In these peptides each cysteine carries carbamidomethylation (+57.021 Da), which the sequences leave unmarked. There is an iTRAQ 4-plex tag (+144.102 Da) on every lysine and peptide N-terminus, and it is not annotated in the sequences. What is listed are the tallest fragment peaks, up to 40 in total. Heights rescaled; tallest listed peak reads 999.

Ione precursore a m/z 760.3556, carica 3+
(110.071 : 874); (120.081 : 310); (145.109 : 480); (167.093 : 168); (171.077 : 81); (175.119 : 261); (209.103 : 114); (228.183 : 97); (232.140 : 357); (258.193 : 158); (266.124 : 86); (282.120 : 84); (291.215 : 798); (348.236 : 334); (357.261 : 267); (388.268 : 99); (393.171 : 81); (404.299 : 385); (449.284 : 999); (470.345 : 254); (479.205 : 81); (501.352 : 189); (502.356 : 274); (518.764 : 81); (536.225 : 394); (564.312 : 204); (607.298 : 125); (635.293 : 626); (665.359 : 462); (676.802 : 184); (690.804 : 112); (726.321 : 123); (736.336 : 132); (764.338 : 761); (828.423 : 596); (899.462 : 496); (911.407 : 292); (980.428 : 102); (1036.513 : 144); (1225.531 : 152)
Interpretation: SCSGVEFSTSGHAYTDTGK
Match probability: 99%
Calculated mass: 2278.0416 Da | Backbone bonds with an ion: 14 of 18 | Taxon: Mus musculus | Observed mass: 2278.045 Da
Explained peaks:
110.07: imm. H
120.08: imm. F
145.11: whole tag
209.10: int. HA
232.14: b1
266.12: int. GHA
282.12: int. SGH
291.22: y1
348.24: y2
449.28: y3
479.21: b3
518.76: y8^2
536.23: b4
564.31: y4
607.30: a5
635.29: b5
665.36: y5
690.80: b12^2
726.32: b13^2
764.34: b6
828.42: y6
899.46: y7
911.41: b7
980.43: b8-18
1036.51: y8
1225.53: b11-18

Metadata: Sample source (organism): Mus musculus. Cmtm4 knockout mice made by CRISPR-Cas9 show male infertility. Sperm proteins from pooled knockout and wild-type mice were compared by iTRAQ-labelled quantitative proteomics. Peptides were produced with trypsin as the protease. MS instrument: Q Exactive.